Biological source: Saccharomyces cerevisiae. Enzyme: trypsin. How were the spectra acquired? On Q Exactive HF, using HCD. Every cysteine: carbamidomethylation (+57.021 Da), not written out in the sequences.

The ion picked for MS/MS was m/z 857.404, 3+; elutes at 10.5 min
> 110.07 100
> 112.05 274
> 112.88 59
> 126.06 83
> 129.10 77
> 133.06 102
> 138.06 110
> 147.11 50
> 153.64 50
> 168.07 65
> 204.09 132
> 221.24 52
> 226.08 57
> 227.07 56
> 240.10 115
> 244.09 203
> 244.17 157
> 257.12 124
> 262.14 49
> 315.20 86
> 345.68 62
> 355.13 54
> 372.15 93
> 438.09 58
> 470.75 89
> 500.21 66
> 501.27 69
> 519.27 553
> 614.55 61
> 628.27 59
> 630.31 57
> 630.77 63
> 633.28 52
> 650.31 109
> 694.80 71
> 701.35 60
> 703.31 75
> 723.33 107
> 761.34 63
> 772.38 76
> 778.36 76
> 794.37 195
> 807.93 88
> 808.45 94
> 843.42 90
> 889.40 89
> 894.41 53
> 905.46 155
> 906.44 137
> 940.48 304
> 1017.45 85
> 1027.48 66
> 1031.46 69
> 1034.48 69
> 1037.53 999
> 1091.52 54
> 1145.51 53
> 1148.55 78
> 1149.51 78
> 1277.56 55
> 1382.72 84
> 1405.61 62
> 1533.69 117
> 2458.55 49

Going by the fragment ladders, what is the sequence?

Precursor neutral mass is 2569.190 Da (m/z 857.404, charge state 3+).

Start at 19.018 (water plus a proton) and follow the y series from the C-terminus:
y1 147.11: +128.09 = K
y2 244.17: +97.06 = P
y3 315.20: +71.03 = A
y? 501.27: +186.07 = a gap, perhaps W, or A + D, or E + G
y? 630.31: +129.04 = E
y? 701.35: +71.04 = A
y? 772.38: +71.03 = A
y? 843.42: +71.04 = A
y? 940.48: +97.06 = P
y? 1037.53: +97.05 = P
End of the y ladder to MH+: 1532.67 = an unassigned stretch

b series, read from the N-terminus, beginning at a proton (1.007):
b2 244.09: +243.08 = a gap, perhaps D + Q, or E + N, or G + W
b3 372.15: +128.06 = Q
b4 500.21: +128.06 = Q
b5 628.27: +128.06 = Q
b? 1149.51: +521.24 = an unassigned stretch
b? 1277.56: +128.05 = Q
b? 1405.61: +128.05 = Q
b? 1533.69: +128.08 = Q

Putting the steps together: <243.08>QQQ<521.24>QQQPPAAAE<186.07>APK. This is not a full sequence.

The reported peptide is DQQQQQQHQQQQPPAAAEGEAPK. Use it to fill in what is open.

243.08 = DQ (calculated 243.086)
521.24 = QQHQ (calculated 521.235)
186.07 = GE (calculated 186.064)
Total: 2569.191 Da calculated, 2569.190 Da from the precursor.

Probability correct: 0.99
Peak assignments: 147.11 y1 +K, 244.17 y2 +P, 315.20 y3 +A, 501.27 y5 +GE, 630.31 y6 +E, 701.35 y7 +A, 772.38 y8 +A, 843.42 y9 +A, 940.48 y10 +P, 470.75 y10++, 1037.53 y11 +P, 519.27 y11++, 244.09 b2 +DQ, 372.15 b3 +Q, 500.21 b4 +Q, 628.27 b5 +Q, 1149.51 b9, 1277.56 b10 +Q, 1405.61 b11 +Q, 703.31 b11++, 1533.69 b12 +Q, 129.10 y1-H2O, 1148.55 y12-NH3, 1027.48 y19-NH3++, 1091.52 y20-NH3++, 226.08 b2-H2O, 227.07 b2-NH3, 355.13 b3-NH3, 630.77 b10-NH3++, 694.80 b11-NH3++, 257.12 QQ internal, 110.07 immonium H